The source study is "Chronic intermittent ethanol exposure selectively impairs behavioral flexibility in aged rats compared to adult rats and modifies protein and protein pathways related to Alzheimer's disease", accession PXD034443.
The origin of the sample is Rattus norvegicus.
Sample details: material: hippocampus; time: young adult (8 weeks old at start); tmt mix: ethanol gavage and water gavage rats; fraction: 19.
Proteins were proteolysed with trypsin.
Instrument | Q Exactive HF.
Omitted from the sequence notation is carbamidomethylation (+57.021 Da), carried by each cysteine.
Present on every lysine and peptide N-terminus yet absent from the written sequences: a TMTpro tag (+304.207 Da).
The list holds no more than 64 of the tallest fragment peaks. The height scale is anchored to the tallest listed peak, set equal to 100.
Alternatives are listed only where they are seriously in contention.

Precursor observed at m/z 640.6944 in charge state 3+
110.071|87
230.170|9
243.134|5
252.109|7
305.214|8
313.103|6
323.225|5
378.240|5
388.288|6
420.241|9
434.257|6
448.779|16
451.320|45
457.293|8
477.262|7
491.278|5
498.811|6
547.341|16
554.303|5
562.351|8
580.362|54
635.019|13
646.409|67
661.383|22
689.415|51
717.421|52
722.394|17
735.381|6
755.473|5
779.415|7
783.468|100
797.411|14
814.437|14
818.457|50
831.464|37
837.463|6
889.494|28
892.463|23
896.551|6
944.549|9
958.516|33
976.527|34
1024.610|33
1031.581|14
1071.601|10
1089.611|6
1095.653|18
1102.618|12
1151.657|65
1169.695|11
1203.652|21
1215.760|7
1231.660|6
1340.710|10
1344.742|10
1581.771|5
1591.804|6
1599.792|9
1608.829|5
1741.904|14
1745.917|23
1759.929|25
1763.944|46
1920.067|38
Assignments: 451.320 [y1], 580.362 [y2], 717.421 [y3], 831.464 [y4], 944.549 [y5], 1031.581 [y6], 1102.618 [y7], 1231.660 [y8], 1344.742 [y9], 420.241 [b1], 477.262 [b2], 689.415 [b4], 818.457 [b5], 889.494 [b6], 976.527 [b7], 1089.611 [b8], 1203.652 [b9], 1340.710 [b10], 735.381 [b11++], 562.351 [y2-H2O], 814.437 [y4-NH3], 958.516 [b7-H2O], 1071.601 [b8-H2O], 635.019 [parent-NH3+++], 1920.067 [parent], 243.134 [internal IE], 252.109 [internal NH], 110.071 [imm(H)], 305.214 [intact tag]
Call: DGVIEASINHEK
P(correct): 99%
Molecular formula: C71[13C]14H140N18[15N]4O27
Theoretical neutral mass: 1919.0609 Da
Explained intensity: 52%
Bond coverage: 11 of 11
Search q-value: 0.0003
From protein: 26S proteasome non-ATPase regulatory subunit 3 (Psmd3, A6HIT6)
Position in protein: 440-451